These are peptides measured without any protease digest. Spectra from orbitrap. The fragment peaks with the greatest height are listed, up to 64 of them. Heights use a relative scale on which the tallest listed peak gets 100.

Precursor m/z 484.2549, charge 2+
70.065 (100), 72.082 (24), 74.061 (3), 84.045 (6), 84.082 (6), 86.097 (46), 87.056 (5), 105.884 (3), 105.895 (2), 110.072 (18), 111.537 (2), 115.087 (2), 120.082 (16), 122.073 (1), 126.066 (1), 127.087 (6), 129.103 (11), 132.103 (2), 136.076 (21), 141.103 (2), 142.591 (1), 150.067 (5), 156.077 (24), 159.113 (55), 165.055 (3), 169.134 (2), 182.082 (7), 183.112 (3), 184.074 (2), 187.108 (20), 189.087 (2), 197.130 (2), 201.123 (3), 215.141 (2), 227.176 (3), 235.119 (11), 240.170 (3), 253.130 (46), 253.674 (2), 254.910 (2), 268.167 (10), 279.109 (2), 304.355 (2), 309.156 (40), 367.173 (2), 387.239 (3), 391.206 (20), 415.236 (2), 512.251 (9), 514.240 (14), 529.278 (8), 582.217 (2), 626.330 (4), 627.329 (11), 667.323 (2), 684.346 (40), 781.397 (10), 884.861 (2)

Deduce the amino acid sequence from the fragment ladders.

The precursor appears at m/z 484.2549 with charge 2+; its neutral mass is 966.495 Da.

y-ion ladder, read starting at the C-terminus, from H2O plus a proton (19.018):
y1 156.077: +137.059 = H
y2 253.130: +97.053 = P
y3 367.173: +114.043 = N
y4 514.240: +147.067 = F
y5 627.329: +113.089 = L/I
y6 684.346: +57.017 = G
y7 781.397: +97.051 = P
From the last y ion to the intact peptide (MH+): 186.11 = a mass that would fit S + V

Partial sequence: [gap 186.11]PGLFNPH. Each L may be isoleucine.

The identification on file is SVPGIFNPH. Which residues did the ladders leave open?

186.11 Da is SV, whose residues add up to 186.100.
Its calculated mass is 966.492 Da, and the precursor gives 966.495.

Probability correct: 99%
Peak labels: 156.077 = y1, 253.130 = y2, 367.173 = y3, 514.240 = y4, 627.329 = y5, 684.346 = y6, 781.397 = y7, 391.206 = y7++, 187.108 = b2, 235.119 = y2-H2O, 667.323 = y6-NH3, 159.113 = a2, 169.134 = int. VP-CO, 197.130 = int. VP, 268.167 = int. PGI, 415.236 = int. PGIF, 529.278 = int. PGIFN, 626.330 = int. PGIFNP, 70.065 = imm(P), 72.082 = imm(V), 86.097 = imm(L/I), 87.056 = imm(N), 110.072 = imm(H), 120.082 = imm(F)